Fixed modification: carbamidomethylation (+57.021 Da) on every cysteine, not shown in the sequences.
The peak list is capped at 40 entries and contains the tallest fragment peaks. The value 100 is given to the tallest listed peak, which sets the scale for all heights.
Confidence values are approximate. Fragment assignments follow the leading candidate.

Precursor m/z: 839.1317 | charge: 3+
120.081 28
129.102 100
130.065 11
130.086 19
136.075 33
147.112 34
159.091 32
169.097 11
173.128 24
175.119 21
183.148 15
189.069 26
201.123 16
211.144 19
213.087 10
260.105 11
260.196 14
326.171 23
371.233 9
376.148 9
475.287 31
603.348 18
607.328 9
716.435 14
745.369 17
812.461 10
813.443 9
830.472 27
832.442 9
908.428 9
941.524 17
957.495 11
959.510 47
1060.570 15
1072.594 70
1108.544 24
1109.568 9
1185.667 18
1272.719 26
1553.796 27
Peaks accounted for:
175.12,y1
812.46,y7
1553.80,y13
1060.57,y18 2+
1109.57,y9-H2O
832.44,y14-H2O 2+
211.14,b2-NH3
159.09,W immonium
Candidate peptides:
#1 VKPAPLDIKPLSEWEELQAPVR, possible, 60%
#2 none of these, possible, 40%
Measured neutral mass: 2514.373 Da

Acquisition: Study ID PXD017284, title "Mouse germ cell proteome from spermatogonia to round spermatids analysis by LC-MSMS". The sample under study is from Mus musculus. Recorded for this sample: material: male germ cells; fraction: fraction 4. The digesting enzyme was trypsin. Recorded with HCD fragmentation (instrument: Q Exactive HF).